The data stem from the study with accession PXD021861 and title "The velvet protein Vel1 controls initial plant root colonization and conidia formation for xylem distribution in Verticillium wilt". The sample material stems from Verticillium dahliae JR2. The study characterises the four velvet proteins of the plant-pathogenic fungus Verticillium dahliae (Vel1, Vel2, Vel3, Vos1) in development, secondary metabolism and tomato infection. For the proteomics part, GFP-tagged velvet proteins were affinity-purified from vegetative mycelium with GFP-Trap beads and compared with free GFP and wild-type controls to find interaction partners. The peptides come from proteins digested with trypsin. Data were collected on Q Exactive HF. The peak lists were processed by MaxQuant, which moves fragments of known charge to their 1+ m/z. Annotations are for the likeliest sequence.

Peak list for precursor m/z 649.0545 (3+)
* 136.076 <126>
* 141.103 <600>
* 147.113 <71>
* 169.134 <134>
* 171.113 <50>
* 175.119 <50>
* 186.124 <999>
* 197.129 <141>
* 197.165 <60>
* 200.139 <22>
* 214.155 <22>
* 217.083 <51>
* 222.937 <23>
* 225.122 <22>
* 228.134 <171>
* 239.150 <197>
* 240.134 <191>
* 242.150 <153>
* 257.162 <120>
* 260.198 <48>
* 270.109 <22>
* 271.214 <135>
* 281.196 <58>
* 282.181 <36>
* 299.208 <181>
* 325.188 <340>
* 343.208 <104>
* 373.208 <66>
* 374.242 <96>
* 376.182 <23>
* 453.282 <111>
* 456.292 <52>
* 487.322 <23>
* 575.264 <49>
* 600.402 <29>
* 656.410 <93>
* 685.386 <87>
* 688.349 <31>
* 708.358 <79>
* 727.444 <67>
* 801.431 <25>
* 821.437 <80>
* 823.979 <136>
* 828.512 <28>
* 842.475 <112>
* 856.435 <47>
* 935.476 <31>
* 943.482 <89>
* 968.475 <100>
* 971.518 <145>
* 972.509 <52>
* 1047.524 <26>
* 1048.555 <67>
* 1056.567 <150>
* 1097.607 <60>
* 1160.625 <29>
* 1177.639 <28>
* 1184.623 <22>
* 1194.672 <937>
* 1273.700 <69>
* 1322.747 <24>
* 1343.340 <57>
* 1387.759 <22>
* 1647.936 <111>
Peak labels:
* 141.10 = b2-H2O²⁺
* 147.11 = y1
* 169.13 = PV-CO internal
* 186.12 = b1
* 197.13 = PV internal
* 200.14 = VQ-CO internal
* 228.13 = VQ internal
* 257.16 = QK internal
* 260.20 = y2
* 270.11 = GPD internal
* 271.21 = a2
* 281.20 = b2-H2O
* 282.18 = b2-NH3
* 299.21 = b2
* 325.19 = PVQ internal
* 374.24 = y3
* 453.28 = b8²⁺
* 487.32 = y4
* 600.40 = y5
* 823.98 = y15²⁺
* 828.51 = y7
* 1097.61 = y10
* 1177.64 = y11-NH3
* 1194.67 = y11
* 1322.75 = y12
Best hit: [Carbamidomethyl]-KIPVQKPGPDEVLINIK (75%); or K[Carbamidomethyl]IPVQKPGPDEVLINIK (15%)
The site of the modification is ambiguous.
Taxon: Verticillium dahliae